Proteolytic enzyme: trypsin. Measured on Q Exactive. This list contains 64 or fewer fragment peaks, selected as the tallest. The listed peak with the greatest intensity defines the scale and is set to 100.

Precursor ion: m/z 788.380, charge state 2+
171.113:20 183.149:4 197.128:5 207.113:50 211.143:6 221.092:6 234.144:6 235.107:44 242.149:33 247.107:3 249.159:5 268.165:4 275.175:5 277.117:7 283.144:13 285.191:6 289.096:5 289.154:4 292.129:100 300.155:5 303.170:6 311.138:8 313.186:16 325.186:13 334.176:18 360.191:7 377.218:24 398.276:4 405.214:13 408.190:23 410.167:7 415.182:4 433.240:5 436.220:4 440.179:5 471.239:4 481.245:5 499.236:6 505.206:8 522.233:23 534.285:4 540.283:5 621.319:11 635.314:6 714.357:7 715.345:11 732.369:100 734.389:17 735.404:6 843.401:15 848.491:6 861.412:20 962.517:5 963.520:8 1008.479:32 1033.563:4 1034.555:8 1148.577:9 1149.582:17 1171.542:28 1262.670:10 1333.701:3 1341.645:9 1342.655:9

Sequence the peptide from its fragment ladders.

The 2+ precursor ion, m/z 788.380, has neutral mass 1574.745 Da.

y ladder, starting at 19.018 for water plus a proton, read from the C-terminus:
y2 234.144: +215.126 = a gap, perhaps K + S
y? 408.190: +174.046 = possibly S + S
y? 522.233: +114.043 = N
y? 635.314: +113.081 = L/I
y? 732.369: +97.055 = P
y? 861.412: +129.043 = E
y? 1008.479: +147.067 = F
y? 1171.542: +163.063 = Y
y? 1341.645: +170.103 = a gap, perhaps A + V, or G + L/I
Delta mass, final y ion to intact peptide (MH+): 234.11 = a gap, perhaps A + Y, or F + S, or H + P

From a start of one proton (1.007), the b ions read from the N-terminal end:
b2 235.107: +234.100 = a gap, perhaps A + Y, or F + S, or H + P
b3 292.129: +57.022 = G
b4 405.214: +113.085 = L/I
b6 715.345: +310.131 = a gap, perhaps F + Y

Partial sequence: (234.100 Da)GLYFEPLN(174.046 Da)(215.126 Da). Leu and Ile weigh the same, so both are written L.

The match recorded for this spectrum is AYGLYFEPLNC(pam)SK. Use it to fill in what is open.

Gap 234.100 -> AY (234.100)
Gap 174.046 -> C(pam) (174.046)
Gap 215.126 -> SK (215.127)
Whole peptide: calculated 1574.744 Da, measured 1574.745.

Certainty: 90%
Fragment assignments: 732.369 is y6, 292.129 is b3, 207.113 is a2, 235.107 is b2, 1008.479 is y8, 1171.542 is y9, 377.218 is a4, 408.190 is y3, 522.233 is y4, 171.113 is GL internal, 861.412 is y7, 334.176 is YGL internal, 843.401 is y7-H2O, 325.186 is PLN internal, 283.144 is YF-CO internal, 405.214 is b4, 715.345 is b6, 1342.655 is y11 M+1, 1341.645 is y11, 311.138 is YF internal, 505.206 is y4-NH3, 714.357 is y6-H2O, 277.117 is FE internal, 635.314 is y5, 221.092 is YG internal, 234.144 is y2, 499.236 is PLNC(pam) internal, 211.143 is PL internal, 289.096 is NC(pam) internal, 440.179 is YFE internal, 481.245 is GLYF internal, 183.149 is PL-CO internal